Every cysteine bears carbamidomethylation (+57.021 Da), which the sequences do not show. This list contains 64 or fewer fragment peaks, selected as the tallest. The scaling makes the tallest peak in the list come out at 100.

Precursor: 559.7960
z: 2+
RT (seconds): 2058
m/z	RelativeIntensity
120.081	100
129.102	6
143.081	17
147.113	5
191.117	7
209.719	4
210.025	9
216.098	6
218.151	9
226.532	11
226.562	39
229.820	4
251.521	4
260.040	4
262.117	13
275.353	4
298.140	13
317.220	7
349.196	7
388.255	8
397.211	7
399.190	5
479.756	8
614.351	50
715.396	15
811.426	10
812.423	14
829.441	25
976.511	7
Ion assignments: 147.113 -> y1+ | 218.151 -> y2+ | 317.220 -> y3+ | 388.255 -> y4+ | 614.351 -> y6+ | 715.396 -> y7+ | 829.441 -> y8+ | 976.511 -> y9+ | 143.081 -> b2+ | 129.102 -> y1-H2O+ | 349.196 -> y7-H2O++ | 811.426 -> y8-H2O+ | 479.756 -> y9-H2O++ | 216.098 -> int NT | 262.117 -> int FN | 298.140 -> int PEA | 397.211 -> int PEAV | 399.190 -> int TPEA | 120.081 -> imm(F)
Possible sequences:
#1 AAFNTPEAVAK, probability 99%
Modified residues: none
Chemical formula: C50H79N13O16
Calculated mass: 1117.5768 Da
Intensity explained: 76%
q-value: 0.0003
Species: Fervidobacterium pennivorans

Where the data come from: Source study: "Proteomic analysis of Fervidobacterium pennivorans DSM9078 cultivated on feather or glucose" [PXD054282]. Sampled organism(s): Fervidobacterium pennivorans DSM 9078. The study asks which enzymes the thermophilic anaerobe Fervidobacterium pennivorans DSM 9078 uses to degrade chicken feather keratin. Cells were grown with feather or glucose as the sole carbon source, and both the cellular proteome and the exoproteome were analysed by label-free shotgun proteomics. Sample details: strain: DSM 9078; genome: CP003260. Proteolysis: trypsin. Acquired on Orbitrap Exploris 480.